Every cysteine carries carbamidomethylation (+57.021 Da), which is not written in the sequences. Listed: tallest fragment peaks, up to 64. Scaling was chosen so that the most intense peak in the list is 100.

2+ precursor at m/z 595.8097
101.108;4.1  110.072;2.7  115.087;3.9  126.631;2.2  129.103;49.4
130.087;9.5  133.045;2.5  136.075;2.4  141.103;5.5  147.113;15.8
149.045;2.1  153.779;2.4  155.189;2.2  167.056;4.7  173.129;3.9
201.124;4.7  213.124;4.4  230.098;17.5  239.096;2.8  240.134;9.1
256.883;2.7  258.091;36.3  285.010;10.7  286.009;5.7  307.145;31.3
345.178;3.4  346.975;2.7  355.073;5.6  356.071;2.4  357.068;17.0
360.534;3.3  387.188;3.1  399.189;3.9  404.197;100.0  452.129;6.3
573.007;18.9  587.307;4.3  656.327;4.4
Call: KEETVSIPCK
Conf.: high
Formula: C50H87N13O18S | Theoretical neutral mass: 1189.6013 Da | Intensity explained: 72% | Observed mass: 1189.605 Da
Matched peaks:
mz,ion
147.113,y1
307.145,y2
404.197,y3
387.188,b3
587.307,b5
129.103,y1-H2O
130.087,y1-NH3
240.134,b2-H2O
656.327,b6-H2O
101.108,a1
173.129,int. TV-CO
201.124,int. TV
230.098,int. PC-CO
258.091,int. PC
133.045,Imm-C(cam)

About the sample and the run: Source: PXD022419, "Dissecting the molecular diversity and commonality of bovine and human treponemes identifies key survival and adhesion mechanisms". The sample: material: cell pellet. enzyme=trypsin. The measurements were made on Q Exactive.